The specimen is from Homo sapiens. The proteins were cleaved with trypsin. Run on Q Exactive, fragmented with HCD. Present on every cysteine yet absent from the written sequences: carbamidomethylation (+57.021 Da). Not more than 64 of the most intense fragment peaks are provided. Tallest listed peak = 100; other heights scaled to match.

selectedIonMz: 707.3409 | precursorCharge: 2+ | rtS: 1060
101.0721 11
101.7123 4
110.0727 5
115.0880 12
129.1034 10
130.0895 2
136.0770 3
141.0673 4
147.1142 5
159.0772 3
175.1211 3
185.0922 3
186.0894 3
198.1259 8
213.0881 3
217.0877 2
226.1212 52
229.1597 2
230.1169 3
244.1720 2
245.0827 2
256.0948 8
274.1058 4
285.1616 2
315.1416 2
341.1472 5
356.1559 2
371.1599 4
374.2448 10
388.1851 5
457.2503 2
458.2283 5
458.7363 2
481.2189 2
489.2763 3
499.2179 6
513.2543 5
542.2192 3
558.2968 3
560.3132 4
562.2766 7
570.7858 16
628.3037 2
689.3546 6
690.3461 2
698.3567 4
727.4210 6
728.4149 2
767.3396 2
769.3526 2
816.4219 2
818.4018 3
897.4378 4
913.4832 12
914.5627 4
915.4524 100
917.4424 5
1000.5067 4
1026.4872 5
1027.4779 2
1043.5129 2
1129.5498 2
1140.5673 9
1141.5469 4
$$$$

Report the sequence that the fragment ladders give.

Precursor at m/z 707.3409 and 2+, hence neutral mass 1412.667 Da.

The y series goes from the C-terminus, and its starting value is water plus a proton (19.018):
y1 147.1142: +128.0964 = K
y? 374.2448: +227.1306 = a gap (could be A + R, or L/I + N, or Q + V, in either order)
y? 489.2763: +115.0315 = D
y? 560.3132: +71.0369 = A
y? 689.3546: +129.0414 = E
y? 818.4018: +129.0472 = E
y? 915.4524: +97.0506 = P
y? 1043.5129: +128.0605 = Q
y? 1140.5673: +97.0544 = P
Mass difference, last y ion to MH+: 273.11 = a gap (could be C(+57.02) + L/I, or S + W, in either order)

b series | from N-terminus | start H+ (1.007):
b2 159.0772: +158.0699 = a gap (could be A + S, or G + T, in either order)
b3 274.1058: +115.0286 = D
b4 371.1599: +97.0541 = P
b5 499.2179: +128.0580 = Q

So far the sequence reads <gap 158.0699>DPQPEEAD<gap 227.1306>K, with masses in place of the unread parts.

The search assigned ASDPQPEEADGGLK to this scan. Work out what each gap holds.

AS accounts for the 158.0699 gap (calc. 158.069).
GGL accounts for the 227.1306 gap (calc. 227.127).
Calculated mass 1412.642 Da; observed 1412.667 Da.

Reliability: high, 99%
Identified fragments:
imm Q	101.0721
y1-H2O	129.1034
y1-NH3	130.0895
b2-H2O	141.0673
y1	147.1142
b2	159.0772
DP-CO internal	185.0922
PQ-CO internal	198.1259
DP internal	213.0881
PQ internal	226.1212
b3-H2O	256.0948
b3	274.1058
DPQ internal	341.1472
b4	371.1599
y4	374.2448
y9^2+	458.2283
y5	489.2763
b5	499.2179
y10-H2O^2+	513.2543
PEEAD internal	542.2192
y6	560.3132
y11-NH3^2+	562.2766
y11^2+	570.7858
y12^2+	628.3037
y7	689.3546
y8	818.4018
y9-H2O	897.4378
y9	915.4524
y10-NH3	1026.4872
y10	1043.5129
y11	1140.5673